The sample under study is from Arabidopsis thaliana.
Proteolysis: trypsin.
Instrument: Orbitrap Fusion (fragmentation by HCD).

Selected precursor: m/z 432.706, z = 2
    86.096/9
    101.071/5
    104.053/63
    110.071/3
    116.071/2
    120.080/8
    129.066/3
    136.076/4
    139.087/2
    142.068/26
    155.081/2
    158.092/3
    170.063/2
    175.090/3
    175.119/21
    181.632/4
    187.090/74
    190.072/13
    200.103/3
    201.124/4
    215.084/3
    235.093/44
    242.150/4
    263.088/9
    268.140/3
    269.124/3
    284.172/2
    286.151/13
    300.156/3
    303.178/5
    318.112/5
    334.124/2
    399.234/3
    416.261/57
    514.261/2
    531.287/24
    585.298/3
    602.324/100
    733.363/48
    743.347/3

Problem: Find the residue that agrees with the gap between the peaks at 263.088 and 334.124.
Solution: The difference is 71.036, which corresponds to alanine (A), residue mass 71.037.

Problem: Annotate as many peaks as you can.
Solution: y1 = 175.119, y2 = 303.178, y3 = 416.261, y4 = 531.287, y5 = 602.324, y6 = 733.363, b2 = 263.088, b3 = 334.124, y1-NH3 = 158.092, y2-NH3 = 286.151, y3-NH3 = 399.234, y4-NH3 = 514.261, y5-NH3 = 585.298, a2 = 235.093, int(IQ) = 242.150, int(ADI) = 300.156, int(MAD) = 318.112, imm L/I = 86.096, imm Q = 101.071, imm M = 104.053

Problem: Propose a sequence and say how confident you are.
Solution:
1) MMADIQR (0.99)

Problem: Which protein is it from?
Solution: Eukaryotic initiation factor 4A-3 (TIF4A-3, Q9CAI7), residues 391 to 397 (shared; other genes: 1).

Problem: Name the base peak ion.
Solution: The peak at m/z 602.324 is the ion y5, which here means the last 5 residues (ADIQR), charge 1+.

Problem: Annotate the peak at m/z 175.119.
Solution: The signal at m/z 175.119 is annotated y1: the last residue (R), charge 1+.